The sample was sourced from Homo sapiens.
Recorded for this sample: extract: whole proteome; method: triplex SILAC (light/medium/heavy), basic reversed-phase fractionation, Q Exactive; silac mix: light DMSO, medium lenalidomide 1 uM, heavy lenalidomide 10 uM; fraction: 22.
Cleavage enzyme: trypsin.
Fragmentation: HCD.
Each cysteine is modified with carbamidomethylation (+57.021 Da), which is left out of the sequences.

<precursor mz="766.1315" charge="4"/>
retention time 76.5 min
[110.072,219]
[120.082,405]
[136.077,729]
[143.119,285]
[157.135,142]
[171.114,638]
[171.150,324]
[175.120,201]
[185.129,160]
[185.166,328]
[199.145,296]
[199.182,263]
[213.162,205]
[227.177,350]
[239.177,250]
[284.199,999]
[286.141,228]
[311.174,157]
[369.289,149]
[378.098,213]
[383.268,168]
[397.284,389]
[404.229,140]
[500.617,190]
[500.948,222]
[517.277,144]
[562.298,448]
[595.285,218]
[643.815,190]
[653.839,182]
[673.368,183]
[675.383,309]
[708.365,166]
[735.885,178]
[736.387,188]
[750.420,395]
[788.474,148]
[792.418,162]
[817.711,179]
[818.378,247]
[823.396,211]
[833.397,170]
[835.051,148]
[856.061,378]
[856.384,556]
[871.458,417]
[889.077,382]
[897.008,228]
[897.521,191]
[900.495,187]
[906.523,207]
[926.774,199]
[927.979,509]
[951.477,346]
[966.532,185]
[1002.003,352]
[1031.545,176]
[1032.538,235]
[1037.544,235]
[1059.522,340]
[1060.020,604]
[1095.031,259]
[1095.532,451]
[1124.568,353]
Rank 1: VAILVDDM(+15.99)ADTCGTICHAADKLLSAGATR (99%)
Modified residues: oxidation on M8
Molecular formula: C126H213N37O45S3
Calculated monoisotopic mass: 3060.4678 Da
Intensity explained: 42%
Bond coverage: 16 of 28
Taxon: Homo sapiens
Stretches of unproven order: V1-A2, D7-M8, A9-D10, G13-T14, C16-K21, S24-A25, G26-T28
Peak labels: 284.20 b3 | 171.11 b2 | 1095.53 y21 2+ isotope | 562.30 y6 | 871.46 y17 2+ | 397.28 b4 | 889.08 y25 3+ | 856.06 y24 3+ | 1002.00 y19 2+ | 951.48 y18 2+ | 675.38 y7 | 143.12 a2 | 1095.03 y21 2+ | 110.07 Imm-H | 378.10 int(DDM(+15.99)) | 175.12 y1 | 926.77 y26 3+ | 736.39 y14 2+ isotope | 817.71 y23 3+ | 735.89 y14 2+ | 792.42 y15 2+ | 369.29 a4 | 788.47 y8 | 404.23 y4